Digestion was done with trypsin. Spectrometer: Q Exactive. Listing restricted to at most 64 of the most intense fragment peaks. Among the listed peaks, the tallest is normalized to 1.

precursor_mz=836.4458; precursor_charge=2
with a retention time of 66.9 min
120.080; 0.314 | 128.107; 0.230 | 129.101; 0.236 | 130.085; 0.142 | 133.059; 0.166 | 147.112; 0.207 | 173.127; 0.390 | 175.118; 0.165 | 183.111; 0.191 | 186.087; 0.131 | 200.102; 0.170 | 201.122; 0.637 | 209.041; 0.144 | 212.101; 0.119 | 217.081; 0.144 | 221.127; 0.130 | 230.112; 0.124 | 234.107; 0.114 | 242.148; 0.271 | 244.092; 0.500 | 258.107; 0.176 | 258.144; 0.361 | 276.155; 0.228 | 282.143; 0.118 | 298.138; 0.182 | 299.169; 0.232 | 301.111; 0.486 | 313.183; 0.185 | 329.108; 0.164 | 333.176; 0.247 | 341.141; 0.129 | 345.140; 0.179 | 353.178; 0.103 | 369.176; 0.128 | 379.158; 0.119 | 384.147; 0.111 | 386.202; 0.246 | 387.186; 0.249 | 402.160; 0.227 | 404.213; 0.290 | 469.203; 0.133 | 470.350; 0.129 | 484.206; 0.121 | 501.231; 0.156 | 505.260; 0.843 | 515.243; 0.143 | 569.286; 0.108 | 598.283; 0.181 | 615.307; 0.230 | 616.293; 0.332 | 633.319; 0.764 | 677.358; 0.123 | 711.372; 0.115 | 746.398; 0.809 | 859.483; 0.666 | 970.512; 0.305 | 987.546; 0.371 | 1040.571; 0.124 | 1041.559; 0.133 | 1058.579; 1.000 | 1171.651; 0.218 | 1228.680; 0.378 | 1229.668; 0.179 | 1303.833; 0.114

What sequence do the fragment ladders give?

The precursor at m/z 836.4458 with charge 2+ has a neutral mass of 1670.877 Da.

y series (read from the C-terminus; start 19.018, water plus a proton):
y1 147.112: +128.094 = K
y2 276.155: +129.043 = E
y3 404.213: +128.058 = Q
y4 505.260: +101.047 = T
y5 633.319: +128.059 = Q
y6 746.398: +113.079 = L/I
y7 859.483: +113.085 = L/I
y8 987.546: +128.063 = Q
y9 1058.579: +71.033 = A
y10 1171.651: +113.072 = L/I
y11 1228.680: +57.029 = G
Interval from the last y ion to the full peptide (MH+): 443.20 = residues left unassigned

The b-ion series, read from the N-terminus, with a start of 1.007 (one proton):
b2 201.122: +200.115 = a gap consistent with L/I + S, or T + V
b 501.231: +300.109 = a gap consistent with H + Y, or N + W

Across the two ladders, b 201.122 to the complement of y 1228.680: 243.09 = a gap consistent with D + Q, or E + N, or G + W

These singly charged ions give only part of the sequence: <200.115><243.09>GLAQLLQTQEK. Leu and Ile weigh the same, so both are written L.

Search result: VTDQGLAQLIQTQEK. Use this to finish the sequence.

The gap of 200.115 is VT, calculated 200.116.
The gap of 243.09 is DQ, calculated 243.086.
The peptide's calculated mass is 1670.884 Da.

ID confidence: very strong, 99%
Marked peaks: 129.10: y1-H2O, 130.09: y1-NH3, 147.11: y1, 173.13: a2, 183.11: b2-H2O, 186.09: QG internal, 200.10: AQ internal, 201.12: b2, 212.10: QT-H2O internal, 217.08: TD internal, 230.11: QT internal, 242.15: QL internal, 244.09: DQ internal, 258.11: QE internal, 258.14: y2-H2O, 276.16: y2, 298.14: b3-H2O, 299.17: QGL internal, 301.11: DQG internal, 345.14: TDQ internal, 386.20: y3-H2O, 387.19: y3-NH3, 402.16: TDQG internal, 404.21: y3, 484.21: b5-NH3, 501.23: b5, 505.26: y4, 615.31: y5-H2O, 616.29: y5-NH3, 633.32: y5, 746.40: y6, 859.48: y7, 970.51: y8-NH3, 987.55: y8, 1040.57: y9-H2O, 1041.56: y9-NH3, 1058.58: y9, 1171.65: y10, 1228.68: y11